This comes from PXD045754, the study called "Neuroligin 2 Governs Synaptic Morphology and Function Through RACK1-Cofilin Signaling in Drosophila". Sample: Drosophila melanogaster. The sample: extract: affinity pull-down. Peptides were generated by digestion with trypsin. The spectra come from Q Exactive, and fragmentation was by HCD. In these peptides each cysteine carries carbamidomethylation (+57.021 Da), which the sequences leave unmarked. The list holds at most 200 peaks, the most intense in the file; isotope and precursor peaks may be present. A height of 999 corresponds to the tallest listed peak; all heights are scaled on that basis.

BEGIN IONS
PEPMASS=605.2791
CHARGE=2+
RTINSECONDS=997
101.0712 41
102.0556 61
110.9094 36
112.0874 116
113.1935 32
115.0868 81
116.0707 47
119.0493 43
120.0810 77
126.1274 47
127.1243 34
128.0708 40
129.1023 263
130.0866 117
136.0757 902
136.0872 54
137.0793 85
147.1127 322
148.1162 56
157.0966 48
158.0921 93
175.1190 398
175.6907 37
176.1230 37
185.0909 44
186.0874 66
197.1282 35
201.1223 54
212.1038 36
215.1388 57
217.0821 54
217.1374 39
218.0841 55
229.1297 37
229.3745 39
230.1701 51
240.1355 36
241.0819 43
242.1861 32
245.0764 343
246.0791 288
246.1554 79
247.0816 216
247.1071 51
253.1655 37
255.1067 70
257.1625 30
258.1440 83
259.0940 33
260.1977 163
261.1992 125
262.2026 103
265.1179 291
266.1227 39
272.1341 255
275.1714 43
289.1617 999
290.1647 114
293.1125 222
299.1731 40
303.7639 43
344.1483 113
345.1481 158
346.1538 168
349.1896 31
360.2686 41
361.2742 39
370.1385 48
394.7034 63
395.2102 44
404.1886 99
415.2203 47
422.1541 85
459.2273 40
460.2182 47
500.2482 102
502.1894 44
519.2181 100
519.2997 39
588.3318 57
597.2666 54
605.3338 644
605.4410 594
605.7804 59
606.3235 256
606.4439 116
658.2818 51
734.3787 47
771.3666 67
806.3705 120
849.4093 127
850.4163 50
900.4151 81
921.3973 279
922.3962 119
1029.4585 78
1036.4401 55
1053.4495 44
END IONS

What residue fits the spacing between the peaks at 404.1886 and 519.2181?
A difference of 115.0295 is observed; it matches aspartate (D), residue mass 115.0269.

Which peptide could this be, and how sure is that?
YEELRDDNR (0.99)

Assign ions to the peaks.
y1 (175.1190), y2 (289.1617), y3 (404.1886), y4 (519.2181), y6++ (394.7034), y7++ (459.2273), b2 (293.1125), b3 (422.1541), b6 (806.3705), b7 (921.3973), y1-NH3 (158.0921), y2-NH3 (272.1341), y4-NH3 (502.1894), y5-NH3 (658.2818), y6-NH3 (771.3666), y7-NH3 (900.4151), y8-NH3 (1029.4585), a2 (265.1179), internal EE-H2O (241.0819), internal EE (259.0940), internal LRDD (500.2482), immonium E (102.0556), immonium R-NH3 (112.0874), immonium Y (136.0757), immonium Y iso1 (137.0793), y1 iso1 (176.1230), a2 iso1 (266.1227), y2 iso1 (290.1647), b7 iso1 (922.3962)

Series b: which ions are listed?
b2, b3, b6 and b7.

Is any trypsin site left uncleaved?
No cut occurred after R5, so the count is 1.

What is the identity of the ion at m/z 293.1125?
Identity of m/z 293.1125: b2 - the first 2 residues (YE), charge 1+.

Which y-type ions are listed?
y1, y2, y3, y4, y6 and y7.